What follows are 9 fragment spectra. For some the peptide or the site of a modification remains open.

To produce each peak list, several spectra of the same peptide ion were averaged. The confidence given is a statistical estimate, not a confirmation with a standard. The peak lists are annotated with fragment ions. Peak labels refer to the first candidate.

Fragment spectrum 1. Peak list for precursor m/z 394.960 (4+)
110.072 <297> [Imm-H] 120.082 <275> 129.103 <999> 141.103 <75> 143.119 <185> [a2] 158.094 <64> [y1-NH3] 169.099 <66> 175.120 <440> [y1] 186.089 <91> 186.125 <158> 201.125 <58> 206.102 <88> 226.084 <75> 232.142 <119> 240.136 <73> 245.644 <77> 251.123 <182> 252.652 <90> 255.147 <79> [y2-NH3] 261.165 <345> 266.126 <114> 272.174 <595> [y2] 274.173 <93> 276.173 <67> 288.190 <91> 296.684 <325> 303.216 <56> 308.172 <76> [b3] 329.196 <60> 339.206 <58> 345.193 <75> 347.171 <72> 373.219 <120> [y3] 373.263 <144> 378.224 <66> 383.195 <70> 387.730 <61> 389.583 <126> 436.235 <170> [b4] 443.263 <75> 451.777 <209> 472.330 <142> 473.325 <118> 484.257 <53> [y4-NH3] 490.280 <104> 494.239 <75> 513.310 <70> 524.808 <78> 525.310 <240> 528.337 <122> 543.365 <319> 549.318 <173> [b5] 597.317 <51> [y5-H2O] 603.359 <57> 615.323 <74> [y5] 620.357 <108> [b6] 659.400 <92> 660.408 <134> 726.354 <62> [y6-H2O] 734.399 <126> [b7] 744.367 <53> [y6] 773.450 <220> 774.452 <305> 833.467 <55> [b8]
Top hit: GIHQLANVENQTPR [0.99]
Elemental formula: C66H109N23O22 | Species: Escherichia coli

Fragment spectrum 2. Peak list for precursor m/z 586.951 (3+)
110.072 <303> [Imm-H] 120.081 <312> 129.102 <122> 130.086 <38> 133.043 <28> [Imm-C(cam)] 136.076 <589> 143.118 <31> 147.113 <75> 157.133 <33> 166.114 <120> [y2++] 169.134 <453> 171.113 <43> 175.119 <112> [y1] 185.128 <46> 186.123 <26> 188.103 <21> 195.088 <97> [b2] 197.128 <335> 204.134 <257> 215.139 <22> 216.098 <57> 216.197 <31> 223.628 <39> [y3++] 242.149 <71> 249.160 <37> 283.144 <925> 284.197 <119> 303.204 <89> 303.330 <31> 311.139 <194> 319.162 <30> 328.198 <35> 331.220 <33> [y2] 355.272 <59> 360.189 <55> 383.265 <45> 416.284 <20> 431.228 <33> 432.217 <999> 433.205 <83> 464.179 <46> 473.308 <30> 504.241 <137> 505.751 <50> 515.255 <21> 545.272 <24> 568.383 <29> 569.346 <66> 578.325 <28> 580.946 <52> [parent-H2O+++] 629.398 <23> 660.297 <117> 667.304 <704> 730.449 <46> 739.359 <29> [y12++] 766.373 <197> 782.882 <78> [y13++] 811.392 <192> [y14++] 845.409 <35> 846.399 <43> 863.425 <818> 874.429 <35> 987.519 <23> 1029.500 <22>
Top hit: HGSGIVC(+57.02)LC(+57.02)ITDDRR [0.90]
Elemental formula: C70H119N25O24S2

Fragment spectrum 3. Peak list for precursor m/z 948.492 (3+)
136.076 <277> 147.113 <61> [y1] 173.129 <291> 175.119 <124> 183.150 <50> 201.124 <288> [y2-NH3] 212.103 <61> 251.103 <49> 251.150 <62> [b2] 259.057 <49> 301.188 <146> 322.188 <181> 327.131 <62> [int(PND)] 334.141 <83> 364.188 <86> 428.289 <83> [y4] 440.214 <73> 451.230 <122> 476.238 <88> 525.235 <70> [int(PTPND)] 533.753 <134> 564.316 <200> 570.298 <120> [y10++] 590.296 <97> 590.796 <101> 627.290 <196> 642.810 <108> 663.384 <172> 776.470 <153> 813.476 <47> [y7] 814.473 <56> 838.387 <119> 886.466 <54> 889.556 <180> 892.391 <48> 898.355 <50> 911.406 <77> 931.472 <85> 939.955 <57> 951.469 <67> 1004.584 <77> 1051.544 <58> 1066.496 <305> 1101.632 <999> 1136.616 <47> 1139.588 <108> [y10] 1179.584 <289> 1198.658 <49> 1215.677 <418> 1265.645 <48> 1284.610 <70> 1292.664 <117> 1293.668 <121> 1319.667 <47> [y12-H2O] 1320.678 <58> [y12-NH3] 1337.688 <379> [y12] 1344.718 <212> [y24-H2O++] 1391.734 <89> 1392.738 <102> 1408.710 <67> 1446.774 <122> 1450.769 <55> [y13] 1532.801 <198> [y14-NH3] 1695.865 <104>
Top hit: HLFN(+0.98)DPN(+0.98)IDLIVIPTPNDTHFPLAK [0.90]
Elemental formula: C132H199N31O39 | Species: Escherichia coli

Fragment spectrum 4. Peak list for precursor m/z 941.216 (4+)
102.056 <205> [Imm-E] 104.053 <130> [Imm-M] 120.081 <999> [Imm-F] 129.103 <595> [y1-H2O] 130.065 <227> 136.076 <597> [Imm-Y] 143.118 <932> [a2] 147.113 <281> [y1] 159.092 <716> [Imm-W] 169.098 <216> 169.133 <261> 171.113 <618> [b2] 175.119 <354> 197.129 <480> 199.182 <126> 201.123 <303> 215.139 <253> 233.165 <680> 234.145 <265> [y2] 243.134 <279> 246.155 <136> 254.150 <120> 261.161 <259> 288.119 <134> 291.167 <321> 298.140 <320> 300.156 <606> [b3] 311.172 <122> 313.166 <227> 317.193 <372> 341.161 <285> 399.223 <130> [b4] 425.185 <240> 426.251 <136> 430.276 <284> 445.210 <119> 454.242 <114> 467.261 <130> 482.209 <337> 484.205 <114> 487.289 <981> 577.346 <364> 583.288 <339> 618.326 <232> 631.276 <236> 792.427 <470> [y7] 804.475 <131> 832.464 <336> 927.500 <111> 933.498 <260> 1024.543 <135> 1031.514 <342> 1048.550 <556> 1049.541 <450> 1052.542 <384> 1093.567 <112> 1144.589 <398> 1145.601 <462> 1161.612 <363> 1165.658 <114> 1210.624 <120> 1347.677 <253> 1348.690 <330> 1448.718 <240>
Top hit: GIEVLLLSDRIDEWMMN(+0.98)YLTEFDGKPFQSVSK [0.60]

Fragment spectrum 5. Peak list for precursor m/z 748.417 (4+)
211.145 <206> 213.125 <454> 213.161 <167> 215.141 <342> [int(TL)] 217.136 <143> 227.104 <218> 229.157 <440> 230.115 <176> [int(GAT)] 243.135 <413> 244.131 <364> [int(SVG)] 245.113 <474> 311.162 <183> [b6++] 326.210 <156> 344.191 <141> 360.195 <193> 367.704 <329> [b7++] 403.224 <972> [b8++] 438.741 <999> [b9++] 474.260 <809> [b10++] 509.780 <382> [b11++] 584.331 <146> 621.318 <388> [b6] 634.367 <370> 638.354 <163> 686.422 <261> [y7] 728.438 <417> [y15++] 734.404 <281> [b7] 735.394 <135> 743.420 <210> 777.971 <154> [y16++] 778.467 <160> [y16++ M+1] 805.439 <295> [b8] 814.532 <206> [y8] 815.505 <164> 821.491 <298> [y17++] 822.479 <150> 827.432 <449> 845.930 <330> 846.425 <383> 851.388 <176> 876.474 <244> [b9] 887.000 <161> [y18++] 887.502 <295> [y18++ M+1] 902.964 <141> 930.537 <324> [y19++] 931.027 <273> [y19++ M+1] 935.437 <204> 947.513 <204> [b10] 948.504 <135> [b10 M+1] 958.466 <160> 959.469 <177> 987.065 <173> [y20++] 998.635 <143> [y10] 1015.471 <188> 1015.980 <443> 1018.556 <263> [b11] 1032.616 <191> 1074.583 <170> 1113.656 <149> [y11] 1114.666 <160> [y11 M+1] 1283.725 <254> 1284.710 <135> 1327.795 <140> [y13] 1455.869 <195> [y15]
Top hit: HNIANALAAAALSMSVGATLDAIKAGLANLK [0.99]
Elemental formula: C130H224N38O40S | Species: Escherichia coli

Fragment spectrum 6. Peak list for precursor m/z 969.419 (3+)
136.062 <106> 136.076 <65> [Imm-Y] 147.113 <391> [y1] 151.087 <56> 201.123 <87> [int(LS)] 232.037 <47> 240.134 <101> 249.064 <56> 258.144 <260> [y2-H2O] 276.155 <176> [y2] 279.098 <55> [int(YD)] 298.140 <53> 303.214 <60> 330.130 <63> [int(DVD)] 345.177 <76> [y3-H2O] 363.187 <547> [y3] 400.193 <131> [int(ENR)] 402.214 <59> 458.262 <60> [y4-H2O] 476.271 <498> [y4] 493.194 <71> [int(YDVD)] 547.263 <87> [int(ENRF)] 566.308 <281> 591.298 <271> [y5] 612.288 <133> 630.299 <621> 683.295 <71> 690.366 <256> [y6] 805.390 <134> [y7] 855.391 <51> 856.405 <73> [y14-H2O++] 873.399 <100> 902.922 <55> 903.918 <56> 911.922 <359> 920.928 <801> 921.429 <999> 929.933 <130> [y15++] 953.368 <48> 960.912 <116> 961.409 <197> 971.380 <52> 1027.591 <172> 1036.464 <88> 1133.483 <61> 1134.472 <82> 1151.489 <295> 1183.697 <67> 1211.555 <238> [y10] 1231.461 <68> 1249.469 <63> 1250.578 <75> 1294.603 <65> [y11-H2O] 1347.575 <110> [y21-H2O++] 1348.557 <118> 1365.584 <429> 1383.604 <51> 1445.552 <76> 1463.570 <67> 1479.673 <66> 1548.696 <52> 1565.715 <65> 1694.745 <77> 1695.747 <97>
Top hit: HGES(+79.97)QWN(+0.98)KENRFTGWYDVDLSEK [0.80]; HGESQWN(+0.98)KENRFT(+79.97)GWYDVDLSEK [0.05]
Same sequence; the site is what is uncertain.
Species: Escherichia coli

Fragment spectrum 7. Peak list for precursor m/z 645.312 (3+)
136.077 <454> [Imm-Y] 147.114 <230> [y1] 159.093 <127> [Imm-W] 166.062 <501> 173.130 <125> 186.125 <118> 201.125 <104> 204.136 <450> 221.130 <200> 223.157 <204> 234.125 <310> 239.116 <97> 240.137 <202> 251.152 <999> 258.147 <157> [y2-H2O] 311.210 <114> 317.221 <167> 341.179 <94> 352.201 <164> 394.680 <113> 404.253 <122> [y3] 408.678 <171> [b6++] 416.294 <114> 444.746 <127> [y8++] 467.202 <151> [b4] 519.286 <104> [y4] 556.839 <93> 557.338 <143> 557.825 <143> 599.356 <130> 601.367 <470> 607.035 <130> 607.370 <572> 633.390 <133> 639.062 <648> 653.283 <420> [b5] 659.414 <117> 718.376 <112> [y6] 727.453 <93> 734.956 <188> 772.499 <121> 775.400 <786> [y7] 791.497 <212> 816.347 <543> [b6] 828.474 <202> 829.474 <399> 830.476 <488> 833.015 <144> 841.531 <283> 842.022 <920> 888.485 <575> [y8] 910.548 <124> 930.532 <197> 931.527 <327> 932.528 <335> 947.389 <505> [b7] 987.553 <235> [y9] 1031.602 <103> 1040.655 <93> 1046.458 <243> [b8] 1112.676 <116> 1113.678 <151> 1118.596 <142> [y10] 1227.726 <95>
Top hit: HNSQWYMVLGAQDKEK [0.99]
Elemental formula: C85H128N24O26S

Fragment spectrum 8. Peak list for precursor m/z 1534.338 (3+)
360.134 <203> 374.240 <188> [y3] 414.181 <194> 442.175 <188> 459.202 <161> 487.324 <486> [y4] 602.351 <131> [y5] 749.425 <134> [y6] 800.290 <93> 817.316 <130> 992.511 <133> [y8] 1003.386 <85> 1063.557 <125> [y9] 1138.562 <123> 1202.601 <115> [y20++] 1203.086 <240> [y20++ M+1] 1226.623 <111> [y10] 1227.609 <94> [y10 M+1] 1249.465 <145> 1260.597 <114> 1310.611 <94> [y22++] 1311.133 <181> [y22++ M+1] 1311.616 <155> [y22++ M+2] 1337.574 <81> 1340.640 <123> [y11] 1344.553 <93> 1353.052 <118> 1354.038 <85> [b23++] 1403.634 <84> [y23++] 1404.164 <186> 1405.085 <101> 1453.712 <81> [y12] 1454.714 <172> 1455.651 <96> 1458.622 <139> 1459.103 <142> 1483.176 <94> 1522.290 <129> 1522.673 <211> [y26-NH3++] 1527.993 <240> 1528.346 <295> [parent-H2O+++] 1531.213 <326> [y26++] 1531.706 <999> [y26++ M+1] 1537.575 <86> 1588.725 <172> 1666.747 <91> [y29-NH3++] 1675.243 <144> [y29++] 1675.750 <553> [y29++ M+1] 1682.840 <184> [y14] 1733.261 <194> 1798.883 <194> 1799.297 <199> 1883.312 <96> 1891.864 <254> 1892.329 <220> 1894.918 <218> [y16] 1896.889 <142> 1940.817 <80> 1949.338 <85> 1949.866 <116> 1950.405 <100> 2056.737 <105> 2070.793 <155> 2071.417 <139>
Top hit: GNM(+15.99)VDRDWM(+15.99)DSSNPGTWTDESRHPDTQLNYANEFDLNIK [0.85]
Elemental formula: C194H286N56O71S2

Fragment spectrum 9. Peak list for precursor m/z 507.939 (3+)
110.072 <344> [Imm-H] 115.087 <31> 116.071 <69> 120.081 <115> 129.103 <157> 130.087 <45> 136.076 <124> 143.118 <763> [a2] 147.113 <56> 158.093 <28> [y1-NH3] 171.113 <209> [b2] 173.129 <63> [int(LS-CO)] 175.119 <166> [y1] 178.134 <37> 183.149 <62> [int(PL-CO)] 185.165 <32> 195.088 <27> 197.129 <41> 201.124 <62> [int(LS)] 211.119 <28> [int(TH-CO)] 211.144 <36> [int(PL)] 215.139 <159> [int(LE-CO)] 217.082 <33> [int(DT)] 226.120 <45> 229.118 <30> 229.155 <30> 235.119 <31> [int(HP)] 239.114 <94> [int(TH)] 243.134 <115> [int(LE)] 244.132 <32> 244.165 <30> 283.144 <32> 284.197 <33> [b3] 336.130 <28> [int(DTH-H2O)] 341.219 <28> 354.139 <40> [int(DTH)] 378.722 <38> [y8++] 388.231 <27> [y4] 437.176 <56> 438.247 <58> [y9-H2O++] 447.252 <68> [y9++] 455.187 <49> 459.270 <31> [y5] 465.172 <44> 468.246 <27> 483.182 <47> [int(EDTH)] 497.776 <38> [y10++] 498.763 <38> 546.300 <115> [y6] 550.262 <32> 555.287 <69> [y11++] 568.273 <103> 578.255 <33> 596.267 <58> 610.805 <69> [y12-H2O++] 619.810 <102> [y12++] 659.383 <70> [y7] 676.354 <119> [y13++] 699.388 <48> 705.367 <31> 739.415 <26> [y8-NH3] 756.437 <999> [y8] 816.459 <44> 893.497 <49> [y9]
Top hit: GILEDTHPLSAAAAR [0.99]
Elemental formula: C65H108N20O22 | Species: Escherichia coli

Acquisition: Organism of origin: Escherichia coli. Fragmentation by HCD.